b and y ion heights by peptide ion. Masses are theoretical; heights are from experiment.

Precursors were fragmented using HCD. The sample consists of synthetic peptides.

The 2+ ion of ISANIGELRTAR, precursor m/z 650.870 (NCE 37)
BEGIN PEAKS
175.119 <100> y1
201.123 <59> b2
246.156 <13> y2
272.160 <10> b3
347.204 <26> y3
386.203 <51> b4
401.730 <10> y7++
458.272 <21> y8++
499.287 <9> b5
503.305 <4> y4
515.294 <24> y9++
550.812 <46> y10++
594.328 <93> y11++
616.389 <21> y5
745.432 <3> y6
802.453 <38> y7
915.537 <10> y8
954.537 <7> b9
1029.580 <10> y9
1055.584 <6> b10
1100.617 <9> y10
1126.621 <16> b11
1187.649 <9> y11
END PEAKS

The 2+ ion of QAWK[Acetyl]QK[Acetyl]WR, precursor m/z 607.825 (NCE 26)
BEGIN PEAKS
175.119 <24> y1
200.103 <15> b2
361.198 <38> y2
386.182 <30> b3
415.238 <24> y5++
508.277 <67> y6++
531.304 <46> y3
543.796 <9> y7++
556.288 <9> b4
659.362 <100> y4
829.468 <50> y5
1015.547 <54> y6
1086.584 <11> y7
END PEAKS

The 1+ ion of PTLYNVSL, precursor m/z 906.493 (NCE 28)
BEGIN PEAKS
199.108 <12> b2
219.134 <2> y2
312.192 <37> b3
318.202 <3> y3
432.245 <3> y4
475.255 <30> b4
589.298 <60> b5
595.309 <10> y5
688.366 <100> b6
708.393 <3> y6
775.398 <19> b7
END PEAKS

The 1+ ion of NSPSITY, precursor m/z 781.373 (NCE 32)
BEGIN PEAKS
202.082 <45> b2
283.129 <31> y2
299.135 <19> b3
386.167 <26> b4
499.251 <13> b5
580.298 <100> y5
END PEAKS

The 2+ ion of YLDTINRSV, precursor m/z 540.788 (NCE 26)
BEGIN PEAKS
205.118 <2> y2
277.155 <30> b2
361.219 <3> y3
392.182 <12> b3
459.256 <2> y8++
475.262 <20> y4
482.248 <1> b8++
493.229 <5> b4
588.346 <15> y5
689.394 <23> y6
804.421 <100> y7
876.457 <1> b7
917.505 <11> y8
END PEAKS

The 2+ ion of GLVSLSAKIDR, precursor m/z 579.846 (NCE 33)
BEGIN PEAKS
171.113 <40> b2
175.119 <44> y1
270.181 <17> b3
290.146 <6> y2
345.201 <9> y6++
357.213 <16> b4
401.743 <14> y7++
403.230 <9> y3
445.259 <55> y8++
470.297 <2> b5
494.793 <54> y9++
531.325 <12> y4
602.362 <23> y5
689.394 <85> y6
802.478 <32> y7
889.510 <100> y8
988.579 <26> y9
END PEAKS

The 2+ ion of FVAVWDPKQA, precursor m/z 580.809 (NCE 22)
BEGIN PEAKS
218.114 <18> y2
247.144 <73> b2
318.181 <57> b3
417.250 <28> b4
443.261 <50> y4
536.285 <31> b9++
744.367 <86> y6
843.436 <41> y7
914.473 <100> y8
END PEAKS

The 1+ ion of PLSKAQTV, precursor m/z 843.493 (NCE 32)
BEGIN PEAKS
211.144 <39> b2
298.176 <54> b3
426.271 <98> b4
497.308 <98> b5
546.325 <35> y5
625.367 <100> b6
633.357 <42> y6
726.414 <42> b7
END PEAKS